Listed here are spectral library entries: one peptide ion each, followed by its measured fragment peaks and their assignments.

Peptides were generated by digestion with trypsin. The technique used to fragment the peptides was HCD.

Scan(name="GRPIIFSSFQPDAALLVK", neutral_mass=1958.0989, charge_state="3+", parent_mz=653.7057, moz=[110.07,120.08,129.10,130.09,147.11,157.06,165.10,183.15,185.09,185.17,189.10,197.10,207.11,209.09,211.14,213.09,214.13,217.10,225.78,227.18,233.16,235.11,246.18,256.17,259.11,261.16,276.13,284.13,286.12,298.21,304.13,324.12,324.23,327.17,342.71,355.16,359.27,369.25,371.19,377.22,386.23,395.16,396.27,406.74,407.24,411.73,413.76,420.74,421.24,424.27,429.75,440.25,466.19,468.25,468.78,471.28,472.35,484.28,485.27,509.36,520.33,537.35,543.39,553.33,563.32,567.32,579.27,581.33,614.42,639.40,656.43,675.39,680.40,684.42,691.38,692.36,693.40,729.45,743.46,744.46,753.44,771.45,812.47,822.46,826.50,828.50,830.49,840.47,858.49,936.55,937.54,954.57,959.55,977.56,987.54,1005.55,1022.58,1105.62,1107.61,1133.62], h=[19,1000,34,29,82,11,57,33,15,14,11,41,88,15,41,49,37,21,17,11,23,51,49,31,13,12,72,69,21,17,34,12,15,17,61,116,60,22,20,20,12,30,16,14,17,26,92,19,20,49,12,69,64,155,43,12,43,14,11,55,11,197,33,78,10,20,37,159,83,12,43,12,43,117,12,19,20,70,34,13,59,81,20,13,463,52,112,223,255,17,69,24,12,134,14,113,15,59,10,55], ann=["","imm F","y1-18","y1-17","y1","","","int(PI-28)","int(PD-28)","","","b2-17","int(FS-28)","","int(PI)","int(PD)","b2","int(FS-18)","","int(II)","int(IF-28)","int(FS)","y2","int(AAL)","","int(IF)","int(FQ)","int(PDA)","","int(ALL)","","","int(PII)","","b6^2","int(PDAA)","y3","int(AALL)","int(DAAL)","b7-18^2","b7^2","","a4","","b4-17","","y8^2","b8-18^2","b8-18^2 M+1","b4","b8^2","","","int(PDAAL)","y9-18^2","","y4","","","a5","b5-17","b5","y5","","","b10^2","","int(PDAALL)","y6","","a6","","","b6","","","","y7","a7","","b7-18","b7","","","y8","","a8","b8-18","b8","y9-18","y9-17","","","a9","b9-18","b9","","a10","","b10"])
Reliability: firm, 99%

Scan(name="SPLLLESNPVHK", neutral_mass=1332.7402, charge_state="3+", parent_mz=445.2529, moz=[110.07,115.05,120.08,121.38,122.66,129.10,130.05,130.09,136.08,143.12,147.11,156.08,157.10,159.09,169.10,169.13,175.09,175.12,181.06,183.15,185.09,185.13,187.11,199.07,199.18,201.12,202.08,211.14,215.10,215.14,225.78,227.18,231.65,237.14,240.65,243.14,258.15,265.13,266.16,280.17,284.17,289.16,298.18,303.21,319.17,324.23,334.19,352.20,365.39,383.25,393.24,403.23,409.32,411.26,412.27,437.32,458.23,459.30,462.27,480.29,506.33,524.35,535.26,540.30,556.30,560.34,561.35,577.31,585.33,594.34,635.38,637.34,646.33,649.33,653.39,663.34,664.34,674.42,681.37,789.45,790.48,792.40,793.39,810.41,923.50], h=[526,54,549,32,35,251,45,113,84,38,233,167,570,38,55,45,79,201,64,256,425,66,159,98,549,74,117,317,83,131,113,272,161,85,160,119,40,56,205,94,680,58,467,70,107,248,146,78,41,124,88,74,65,429,61,107,42,61,88,1000,57,157,45,91,62,65,75,61,53,54,62,168,37,59,50,52,114,95,336,116,47,79,60,322,240], ann=["imm H","","","","","y1-18","","y1-17","","","y1","","a2","","","","","","","int(PL-28)","b2","","","","int(LL-28)","","int(SN)","int(PL)","","int(LE-28)","","int(LL)","","int(VH)","y4^2","int(LE)","","","y2-18","b3-18","y2","y5-17^2","b3","","","int(PLL)","int(PVH)","","","","","","","b4","","int(PLLL)","","","","y4","b5-18","b5","","","","","","y5-17","","y5","b6-18","","","","b6","","","","y6","","","y7-18","y7-17","y7","y8"])
Reliability: firm, 99%

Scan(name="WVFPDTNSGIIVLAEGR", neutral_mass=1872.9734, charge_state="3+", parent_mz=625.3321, moz=[110.07,115.09,120.08,129.10,130.07,130.09,132.08,136.08,143.12,145.10,147.11,155.08,157.13,158.09,159.08,159.09,169.10,171.11,172.11,173.09,173.13,175.12,183.11,183.15,185.09,185.13,185.17,186.13,187.07,187.11,187.15,197.13,199.18,201.09,201.12,207.11,211.14,212.10,213.09,213.16,215.11,215.14,225.78,227.18,232.14,241.13,242.15,258.11,258.16,269.13,286.16,296.12,300.16,314.14,314.18,326.15,344.16,360.20,361.19,410.17,415.20,428.18,432.22,465.21,473.29,476.69,493.72,515.21,528.28,543.28,545.30,554.22,572.23,586.37,614.32,644.37,657.43,668.29,685.32,719.32,744.44,745.43,757.46,759.46,804.40,815.49,816.48,832.39,860.39,870.54,927.57,945.47,947.46,976.48,987.43,1004.45,1014.59,1099.52,1100.52,1117.53], h=[284,52,617,261,64,94,44,308,89,46,131,64,111,92,40,169,42,73,39,94,73,232,48,87,41,100,306,61,55,75,38,59,96,64,54,38,58,47,91,187,79,58,61,58,423,111,66,50,444,39,332,41,40,81,53,46,40,63,191,40,53,91,753,90,126,39,52,38,61,47,994,55,83,119,39,1000,49,61,87,47,190,49,706,38,61,143,73,58,41,76,131,50,63,59,79,188,91,39,57,205], ann=["","","imm F","","","","","","int(GI-28)","","","","","y1-17","int(EG-28)","imm W","","int(GI)","","int(AE-28)","","y1","","","int(PD-28)","","int(IV-28)","","int(EG)","","","","int(II-28)","int(AE)","","","","","int(PD)","int(IV)","","","","int(II)","y2","","","int(AEG)","a2","","b2","int(PDT-18)","","int(PDT)","y6-17^2","","y3-17","","y3","","y4-17","int(PDTN)","y4","","","","","","y5-17","","y5","","int(PDTNSG)","","","y6","","","","","","","y7","","","","","","b7","y8","y9","","","","b9-17","b9","y10","b10-18","","b10"])
Reliability: firm, 99%

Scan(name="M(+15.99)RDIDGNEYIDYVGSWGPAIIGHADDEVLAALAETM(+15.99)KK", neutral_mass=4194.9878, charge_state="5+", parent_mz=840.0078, moz=[110.07,119.05,120.08,129.10,136.08,147.11,157.13,159.09,175.12,183.15,185.13,211.14,229.12,235.14,249.16,251.10,279.10,391.20,392.18,474.20,523.29,532.25,533.22,555.73,559.78,595.31,629.33,630.31,647.28,652.34,659.38,669.79,670.28,676.85,704.32,716.37,722.35,723.37,733.38,742.42,753.37,756.07,756.40,772.46,782.38,803.41,813.45,818.35,818.74,831.42,831.89,832.45,836.46,837.43,841.96,843.50,847.43,866.12,866.44,872.36,874.45,883.39,890.45,899.46,907.50,907.95,908.47,914.54,932.47,942.50,947.39,949.38,955.58,956.58,964.50,978.53,1021.51,1027.63,1055.58,1073.06,1073.60,1076.49,1091.61,1101.60,1102.57,1105.09,1105.58,1110.45,1133.60,1175.55,1223.52,1226.60,1227.13,1274.57,1291.73,1298.68,1299.15,1338.57,1411.78,1507.76], h=[55,52,130,121,1000,69,42,260,89,50,47,41,72,81,65,131,126,112,132,161,65,49,64,73,49,87,146,42,106,93,59,103,91,78,51,54,40,207,63,56,75,62,100,54,75,47,69,119,41,52,47,63,137,48,330,64,58,74,133,47,50,65,49,52,154,107,140,66,44,94,455,60,76,97,135,182,45,71,90,40,73,40,82,61,42,117,161,261,189,44,41,45,40,56,133,82,105,138,52,43], ann=["imm H","","","y1-18","imm Y","y1","int(AI-28)","imm W","","","int(AI)","","int(DI)","","","int(DY-28)","int(DY)","","int(YID)","b8^2","y4","b4","","b9^2","","","","","b5","y5","","b11^2","","","","","","y6","","","","y22^3","y22^3 M+1","y7-64","","","","b7","","","","","y7","","","y8-64","","y25^3","","","","b8-64","","","y8","y17^2","","y9-64","","","b8","","","","y18^2","y9","","","","","y10-18","","y10","y22-64^2","","y21^2","","b9","y22^2","","","","","b11-64","","","","b11","",""])
Reliability: firm, 99%